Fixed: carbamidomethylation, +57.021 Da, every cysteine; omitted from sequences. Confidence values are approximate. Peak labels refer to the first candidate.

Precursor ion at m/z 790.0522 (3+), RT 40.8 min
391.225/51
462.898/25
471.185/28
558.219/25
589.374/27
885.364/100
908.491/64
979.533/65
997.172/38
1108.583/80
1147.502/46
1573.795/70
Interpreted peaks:
m/z 471.185: internal PNGSD
m/z 589.374: y5
m/z 908.491: y8
m/z 979.533: y9
m/z 1108.583: y10
m/z 1147.502: b11
What it could be:
#1 VYPNGSDEGVEIEAGDFVVFPK: 0.60
#2 anything else: 0.40

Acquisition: The sample comes from Arabidopsis thaliana. The proteins were cleaved with trypsin. Data acquired on Q Exactive.